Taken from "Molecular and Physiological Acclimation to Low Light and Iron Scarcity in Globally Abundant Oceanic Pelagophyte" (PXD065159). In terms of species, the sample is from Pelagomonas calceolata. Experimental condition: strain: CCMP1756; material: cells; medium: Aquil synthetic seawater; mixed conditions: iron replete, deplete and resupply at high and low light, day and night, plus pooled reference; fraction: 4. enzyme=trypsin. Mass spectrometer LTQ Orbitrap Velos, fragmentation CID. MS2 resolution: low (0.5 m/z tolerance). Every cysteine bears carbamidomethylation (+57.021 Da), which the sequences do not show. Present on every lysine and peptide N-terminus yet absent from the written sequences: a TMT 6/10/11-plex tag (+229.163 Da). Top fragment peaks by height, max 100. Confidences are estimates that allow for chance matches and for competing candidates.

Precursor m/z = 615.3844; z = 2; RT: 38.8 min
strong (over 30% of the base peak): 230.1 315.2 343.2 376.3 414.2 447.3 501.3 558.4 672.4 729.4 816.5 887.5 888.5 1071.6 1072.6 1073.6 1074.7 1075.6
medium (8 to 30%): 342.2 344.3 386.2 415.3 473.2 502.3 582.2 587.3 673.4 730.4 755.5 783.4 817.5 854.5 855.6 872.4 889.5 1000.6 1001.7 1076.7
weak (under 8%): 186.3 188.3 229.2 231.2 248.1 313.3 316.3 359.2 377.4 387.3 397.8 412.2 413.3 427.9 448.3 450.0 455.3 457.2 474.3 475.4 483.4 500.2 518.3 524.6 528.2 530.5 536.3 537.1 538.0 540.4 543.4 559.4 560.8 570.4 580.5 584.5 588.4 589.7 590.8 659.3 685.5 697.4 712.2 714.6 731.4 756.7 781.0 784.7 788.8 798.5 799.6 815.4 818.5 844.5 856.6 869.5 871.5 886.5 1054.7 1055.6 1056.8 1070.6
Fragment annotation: 376.3 y1, 447.3 y2, 518.3 y3, 672.4 y5, 729.4 y6, 816.5 y7, 887.5 y8, 343.2 b1, 414.2 b2, 501.3 b3, 558.4 b4, 783.4 b7, 854.5 b8, 798.5 y7-H2O, 869.5 y8-H2O, 483.4 b3-H2O, 540.4 b4-H2O, 315.2 a1, 386.2 a2, 473.2 a3, 755.5 a7, 377.4 y1 13C, 415.3 b2 13C, 448.3 y2 13C, 502.3 b3 13C, 559.4 b4 13C, 673.4 y5 13C, 730.4 y6 13C, 817.5 y7 13C, 855.6 b8 13C, 888.5 y8 13C
What it could be:
  LASGGPAAK, 0.99
Chemical formula: C49[13C]8H98N12[15N]2O15
Calculated mass: 1228.7545 Da
Matched intensity: 54%
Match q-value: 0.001
Measured neutral mass: 1228.754 Da
Residues whose order the peaks leave open: G5-P6